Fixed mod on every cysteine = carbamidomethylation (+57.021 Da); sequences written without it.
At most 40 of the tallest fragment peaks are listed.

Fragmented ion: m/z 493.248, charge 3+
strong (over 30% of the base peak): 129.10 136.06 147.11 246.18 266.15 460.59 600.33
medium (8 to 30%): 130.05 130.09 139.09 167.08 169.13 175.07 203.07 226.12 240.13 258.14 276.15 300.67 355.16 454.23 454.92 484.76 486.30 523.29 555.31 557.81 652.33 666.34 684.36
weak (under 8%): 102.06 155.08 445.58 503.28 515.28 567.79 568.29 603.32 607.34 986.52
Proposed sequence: S[Phospho]PVKEEKPQEVK (prob. 0.99)
Elemental formula: C61H105N16O24P; Calculated mass: 1476.7225 Da; Bonds covered: 7 of 11; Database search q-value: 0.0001
Ions assigned:
Imm-E	102.06
y1-H2O	129.10
y1-NH3	130.09
y1	147.11
b2-H3PO4	167.08
PQ internal	226.12
KE-H2O internal	240.13
y2	246.18
KE internal	258.14
b3-H3PO4	266.15
y5++	300.67
PQE internal	355.16
parent-H3PO4+++	460.59
y8-H2O++	484.76
y4	503.28
KEEK internal	515.28
b5-H3PO4	523.29
y9++	557.81
b10-H3PO4++	567.79
b10-H3PO4++ isotope	568.29
y5	600.33
y10++	607.34
b6-H3PO4	652.33
y8	986.52

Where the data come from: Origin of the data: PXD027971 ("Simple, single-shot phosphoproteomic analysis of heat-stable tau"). Species in the dataset: Macaca mulatta and Rattus norvegicus. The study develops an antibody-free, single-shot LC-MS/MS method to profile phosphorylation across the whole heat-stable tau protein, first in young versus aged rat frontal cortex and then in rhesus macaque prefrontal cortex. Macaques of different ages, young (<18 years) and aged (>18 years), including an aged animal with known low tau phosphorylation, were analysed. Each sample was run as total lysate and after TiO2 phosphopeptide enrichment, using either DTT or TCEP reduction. Protein cleavage by trypsin. Mass spectrometer: Q Exactive.